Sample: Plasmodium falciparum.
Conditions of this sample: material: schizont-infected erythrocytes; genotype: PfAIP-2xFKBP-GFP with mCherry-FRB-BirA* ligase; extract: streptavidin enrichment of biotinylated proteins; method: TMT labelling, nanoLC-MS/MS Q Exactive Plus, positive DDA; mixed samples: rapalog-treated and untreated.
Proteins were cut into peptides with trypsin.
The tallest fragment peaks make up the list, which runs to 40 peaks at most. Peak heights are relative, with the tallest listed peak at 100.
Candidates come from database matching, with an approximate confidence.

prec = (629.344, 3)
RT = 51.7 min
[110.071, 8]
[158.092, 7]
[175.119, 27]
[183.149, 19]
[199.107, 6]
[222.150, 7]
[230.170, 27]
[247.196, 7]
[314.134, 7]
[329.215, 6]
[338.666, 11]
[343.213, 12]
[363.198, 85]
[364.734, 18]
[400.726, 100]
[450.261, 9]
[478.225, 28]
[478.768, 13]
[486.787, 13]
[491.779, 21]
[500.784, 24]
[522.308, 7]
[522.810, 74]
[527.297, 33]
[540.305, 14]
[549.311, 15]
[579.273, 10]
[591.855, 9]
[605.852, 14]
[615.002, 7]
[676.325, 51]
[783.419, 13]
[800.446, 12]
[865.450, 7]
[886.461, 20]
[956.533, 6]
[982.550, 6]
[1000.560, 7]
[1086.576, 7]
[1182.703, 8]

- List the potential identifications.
  (+229.16)-GRIEDVTPIPTDSTR
Posterior probability: 99%

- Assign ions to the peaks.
  400.726 b5++; 363.198 y3; 676.325 y6; 478.225 y4; 175.119 y1; 230.170 whole tag; 500.784 b7++; 491.779 b7-H2O++; 886.461 y8; 549.311 b8++; 605.852 b9++; 540.305 b8-H2O++; 783.419 b5-NH3; 800.446 b5; 343.213 b4++; 338.666 y6++; 579.273 y5; 450.261 b6++; 1086.576 y10; 158.092 y1-NH3; 314.134 int. PTD; 222.150 b2++; 1000.560 b7; 199.107 int. TP; 982.550 b7-H2O

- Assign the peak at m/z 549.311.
  m/z 549.311 is labelled b8++, which refers to the first 8 residues (GRIEDVTP), charge 2+.